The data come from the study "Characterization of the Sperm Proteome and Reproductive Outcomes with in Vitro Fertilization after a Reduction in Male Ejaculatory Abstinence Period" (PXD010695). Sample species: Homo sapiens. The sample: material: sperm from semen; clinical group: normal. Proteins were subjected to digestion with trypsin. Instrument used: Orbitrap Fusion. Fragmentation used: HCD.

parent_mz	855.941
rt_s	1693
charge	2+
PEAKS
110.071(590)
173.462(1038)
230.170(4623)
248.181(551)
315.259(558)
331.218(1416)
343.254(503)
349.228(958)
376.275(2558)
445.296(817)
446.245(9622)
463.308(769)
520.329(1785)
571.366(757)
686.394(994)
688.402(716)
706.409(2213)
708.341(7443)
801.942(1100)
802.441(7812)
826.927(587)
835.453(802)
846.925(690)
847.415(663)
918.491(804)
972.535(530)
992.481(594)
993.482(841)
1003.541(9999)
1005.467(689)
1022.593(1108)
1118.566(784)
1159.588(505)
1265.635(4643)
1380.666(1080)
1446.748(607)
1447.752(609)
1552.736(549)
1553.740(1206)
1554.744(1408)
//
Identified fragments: 1003.541: y7, 446.245: b2, 708.341: b4, 1265.635: y9, 230.170: tag ion, 376.275: y1, 706.409: y4, 520.329: y3, 331.218: b1, 1380.666: y10, 445.296: y2-H2O, 835.453: y5, 1118.566: y8, 463.308: y2, 688.402: y4-H2O, 1005.467: b7
Possible peptides: {"[TMT6plex]-TN[Deamidated]FDPAEWGSK[TMT6plex]": "99%"}
Mods: a TMT 6/10/11-plex tag on the N-terminus, deamidation on N2 and a TMT 6/10/11-plex tag on K11
Calculated monoisotopic mass: 1709.8666 Da
Matched intensity: 66%
Cleavages seen: 9 of 10
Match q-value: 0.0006
From protein: Sperm surface protein Sp17 (SPA17, Q15506)
Taxon: Homo sapiens
Measured neutral mass: 1709.867 Da
Residues whose order the peaks leave open: P5-A6